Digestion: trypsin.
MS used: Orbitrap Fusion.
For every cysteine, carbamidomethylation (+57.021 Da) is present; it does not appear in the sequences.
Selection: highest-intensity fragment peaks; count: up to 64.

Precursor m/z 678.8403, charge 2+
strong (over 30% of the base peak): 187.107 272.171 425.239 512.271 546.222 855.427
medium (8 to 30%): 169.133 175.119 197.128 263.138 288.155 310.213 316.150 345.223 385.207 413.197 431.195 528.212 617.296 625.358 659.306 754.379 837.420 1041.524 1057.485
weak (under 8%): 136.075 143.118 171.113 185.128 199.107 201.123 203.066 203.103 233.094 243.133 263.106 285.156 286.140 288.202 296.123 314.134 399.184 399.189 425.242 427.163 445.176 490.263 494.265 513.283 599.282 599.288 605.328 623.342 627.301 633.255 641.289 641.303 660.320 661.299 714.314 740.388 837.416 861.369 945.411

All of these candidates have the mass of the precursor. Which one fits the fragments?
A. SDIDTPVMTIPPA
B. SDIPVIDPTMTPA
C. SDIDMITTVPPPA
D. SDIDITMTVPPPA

Candidate B. b and y ions with a match: 4 for A, 9 for B, 4 for C and 4 for D.

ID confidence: 0.99
Fragment matches: 187.107 is y2, 288.155 is y3, 617.296 is y6, 1041.524 is y10, 203.066 is b2, 316.150 is b3, 512.271 is b5, 625.358 is b6, 740.388 is b7, 599.288 is y6-H2O, 714.314 is y7-H2O, 494.265 is b5-H2O, 296.123 is int DPT-H2O, 310.213 is int IPV, 314.134 is int DPT, 425.239 is int DIPV, 431.195 is int PTMT, 445.176 is int DPTM, 623.342 is int PVIDPT